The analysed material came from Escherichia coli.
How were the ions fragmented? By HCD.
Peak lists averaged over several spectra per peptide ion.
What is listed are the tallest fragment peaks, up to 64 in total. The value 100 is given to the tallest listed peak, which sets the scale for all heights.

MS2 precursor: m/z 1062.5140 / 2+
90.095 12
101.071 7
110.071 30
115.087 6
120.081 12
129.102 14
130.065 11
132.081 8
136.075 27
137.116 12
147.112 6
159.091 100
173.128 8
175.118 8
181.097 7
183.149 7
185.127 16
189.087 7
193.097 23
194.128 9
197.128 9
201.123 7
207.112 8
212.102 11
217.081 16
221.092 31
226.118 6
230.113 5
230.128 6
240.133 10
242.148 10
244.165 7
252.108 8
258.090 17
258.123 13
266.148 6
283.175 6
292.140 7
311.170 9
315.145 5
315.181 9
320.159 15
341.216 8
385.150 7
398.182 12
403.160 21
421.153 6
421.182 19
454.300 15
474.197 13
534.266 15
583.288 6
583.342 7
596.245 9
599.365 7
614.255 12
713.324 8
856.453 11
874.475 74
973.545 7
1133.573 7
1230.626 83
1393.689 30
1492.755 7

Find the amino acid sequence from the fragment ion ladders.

In neutral form, the 2+ precursor at m/z 1062.5140 has a mass of 2123.013 Da.

With water plus a proton (19.018) as the starting point, the y ladder from the C-terminus reads:
y1 185.127: +166.109 = R(+10.01)
y2 242.148: +57.021 = G
y3 341.216: +99.068 = V
y4 454.300: +113.084 = L/I
y5 583.342: +129.042 = E
y? 874.475: +291.133 = possibly Q + Y (order not shown)
y? 973.545: +99.070 = V
y? 1133.573: +160.028 = possibly C + G (order not shown)
y? 1230.626: +97.053 = P
y? 1393.689: +163.063 = Y
y? 1492.755: +99.066 = V
From the end of the y ladder to the whole peptide (MH+): 631.27 = an unassigned stretch

Reading the b ions from the N-terminus, with a proton (1.007) as the start:
b2 217.081: +216.074 = possibly C + L/I, or D + T, or E + S (order not shown)
b3 403.160: +186.079 = W
b4 474.197: +71.037 = A

Across the two ladders, b 474.197 to the complement of y 1492.755: 158.08 = possibly A + S, or G + T (order not shown)

Combined: [216.074 Da]WA[158.08 Da]VYP[160.028 Da]V[291.133 Da]ELVGR[Label:13C(6)15N(4)]. These steps give only the mass of each gap. Each L may be isoleucine.

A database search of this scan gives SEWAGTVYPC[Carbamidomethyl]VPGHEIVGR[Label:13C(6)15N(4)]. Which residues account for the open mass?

The gap of 216.074 is SE, calculated 216.075.
The gap of 158.08 is GT, calculated 158.069.
The gap of 160.028 is C[Carbamidomethyl], calculated 160.031.
The gap of 291.133 is PGH, calculated 291.133.
Peptide mass: 2123.013 Da (calculated).

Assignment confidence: 0.99
Marked peaks: y1 at 185.127 | y2 at 242.148 | y3 at 341.216 | y4 at 454.300 | y5 at 583.342 | y8 at 874.475 | y9 at 973.545 | y10 at 1133.573 | y11 at 1230.626 | y12 at 1393.689 | y13 at 1492.755 | b2 at 217.081 | b3 at 403.160 | b4 at 474.197 | b3-H2O at 385.150 | b6-H2O at 614.255 | b7-H2O at 713.324 | a2 at 189.087 | internal-TV-CO at 173.128 | internal-VP at 197.128 | internal-TV at 201.123 | internal-AGT-H2O at 212.102 | internal-AGT at 230.113 | internal-WA-CO at 230.128 | internal-PC[Carbamidomethyl] at 258.090 | internal-WA at 258.123 | internal-PGH at 292.140 | internal-WAG at 315.145 | internal-YPC[Carbamidomethyl] at 421.153 | internal-PGHE at 421.182 | internal-PGHEI at 534.266 | immonium H at 110.071 | immonium Y at 136.075 | immonium W at 159.091